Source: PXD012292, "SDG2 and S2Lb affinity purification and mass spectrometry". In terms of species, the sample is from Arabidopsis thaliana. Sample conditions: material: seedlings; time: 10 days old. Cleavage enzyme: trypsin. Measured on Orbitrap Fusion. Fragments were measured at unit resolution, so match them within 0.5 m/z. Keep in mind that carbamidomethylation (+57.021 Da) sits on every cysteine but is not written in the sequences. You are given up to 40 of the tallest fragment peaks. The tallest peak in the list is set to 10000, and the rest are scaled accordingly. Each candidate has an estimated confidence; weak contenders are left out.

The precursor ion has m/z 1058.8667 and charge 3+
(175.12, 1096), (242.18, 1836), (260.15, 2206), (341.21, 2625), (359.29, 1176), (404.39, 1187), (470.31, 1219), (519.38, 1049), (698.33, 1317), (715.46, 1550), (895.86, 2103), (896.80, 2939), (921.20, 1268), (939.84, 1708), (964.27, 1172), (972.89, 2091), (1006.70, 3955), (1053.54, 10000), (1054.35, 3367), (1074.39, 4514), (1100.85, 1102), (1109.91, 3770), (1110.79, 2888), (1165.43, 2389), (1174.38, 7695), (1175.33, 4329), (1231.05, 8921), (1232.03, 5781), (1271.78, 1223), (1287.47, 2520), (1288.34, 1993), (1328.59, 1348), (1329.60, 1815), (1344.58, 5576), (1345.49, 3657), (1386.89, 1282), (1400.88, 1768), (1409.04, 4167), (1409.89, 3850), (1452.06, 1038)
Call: SATVENLIEAGYHSWSNLLLRGEDDEKK (90%)
Elemental formula: C138H216N38O48
Monoisotopic mass: 3173.5629 Da
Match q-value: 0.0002
Peaks accounted for: b3-H2O (242.18) | b3 (260.15) | b4-H2O (341.21) | b4 (359.29) | y3 (404.39) | b5-H2O (470.31) | y4 (519.38) | b7-NH3 (698.33) | b7 (715.46) | y15++ (895.86) | y23+++ (896.80) | y24+++ (939.84) | y16++ (964.27) | y25+++ (972.89) | y18++ (1074.39) | y19++ (1109.91) | y20++ (1174.38) | y21++ (1231.05) | y22++ (1287.47) | b24++ (1328.59) | y23++ (1344.58) | y24++ (1409.04)